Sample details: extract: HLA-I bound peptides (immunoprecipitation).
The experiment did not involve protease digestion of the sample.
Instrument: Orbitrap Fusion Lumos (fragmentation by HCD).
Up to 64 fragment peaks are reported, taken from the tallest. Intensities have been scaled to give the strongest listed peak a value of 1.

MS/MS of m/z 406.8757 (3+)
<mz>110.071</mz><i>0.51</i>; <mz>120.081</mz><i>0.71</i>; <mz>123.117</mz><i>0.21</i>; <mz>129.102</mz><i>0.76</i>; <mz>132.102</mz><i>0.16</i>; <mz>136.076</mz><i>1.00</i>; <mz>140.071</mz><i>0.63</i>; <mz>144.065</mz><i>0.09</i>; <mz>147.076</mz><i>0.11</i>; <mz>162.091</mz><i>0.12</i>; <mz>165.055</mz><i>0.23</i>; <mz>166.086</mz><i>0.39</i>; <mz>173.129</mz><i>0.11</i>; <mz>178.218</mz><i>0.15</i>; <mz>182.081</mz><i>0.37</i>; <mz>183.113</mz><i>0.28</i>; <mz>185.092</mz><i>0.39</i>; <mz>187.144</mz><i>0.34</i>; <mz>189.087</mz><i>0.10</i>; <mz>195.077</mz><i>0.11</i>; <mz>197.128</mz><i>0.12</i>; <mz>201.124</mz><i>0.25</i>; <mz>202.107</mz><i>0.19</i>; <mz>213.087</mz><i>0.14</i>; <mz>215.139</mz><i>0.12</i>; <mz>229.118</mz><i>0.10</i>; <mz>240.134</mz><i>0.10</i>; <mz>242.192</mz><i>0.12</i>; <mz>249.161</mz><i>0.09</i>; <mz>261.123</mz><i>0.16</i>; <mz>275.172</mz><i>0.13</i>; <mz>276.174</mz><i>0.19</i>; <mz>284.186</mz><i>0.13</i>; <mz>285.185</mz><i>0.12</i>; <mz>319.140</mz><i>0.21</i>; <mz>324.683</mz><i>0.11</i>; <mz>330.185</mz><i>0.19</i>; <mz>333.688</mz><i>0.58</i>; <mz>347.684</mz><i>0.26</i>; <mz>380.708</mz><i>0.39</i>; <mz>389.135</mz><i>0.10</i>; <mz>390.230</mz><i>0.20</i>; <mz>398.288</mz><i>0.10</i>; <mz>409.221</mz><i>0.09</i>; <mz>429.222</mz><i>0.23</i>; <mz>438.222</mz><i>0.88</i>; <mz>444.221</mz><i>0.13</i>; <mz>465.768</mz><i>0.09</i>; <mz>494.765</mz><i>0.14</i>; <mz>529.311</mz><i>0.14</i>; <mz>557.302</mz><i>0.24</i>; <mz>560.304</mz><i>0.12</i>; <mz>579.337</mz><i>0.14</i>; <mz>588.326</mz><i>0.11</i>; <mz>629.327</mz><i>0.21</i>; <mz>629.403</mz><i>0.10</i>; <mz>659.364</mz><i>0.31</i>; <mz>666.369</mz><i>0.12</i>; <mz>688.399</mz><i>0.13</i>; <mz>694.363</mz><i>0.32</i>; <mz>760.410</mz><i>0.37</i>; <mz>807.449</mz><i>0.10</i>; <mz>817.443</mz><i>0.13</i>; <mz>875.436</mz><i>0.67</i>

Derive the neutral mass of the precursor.
1217.605 Da [(m/z − 1.00728) × 3].

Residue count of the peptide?
10 residues.

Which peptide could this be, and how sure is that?
- ETIDTARLHY (prob. 99%)

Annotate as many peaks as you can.
136.076 = Y immonium, 438.222 = y7^2, 875.436 = y7, 110.071 = H immonium, 380.708 = y6^2, 182.081 = y1, 760.410 = y6, 659.364 = y5, 429.222 = y7-H2O^2, 319.140 = y2, 330.185 = y5^2, 213.087 = b2-H2O, 494.765 = y8^2, 444.221 = DTAR internal, 588.326 = y4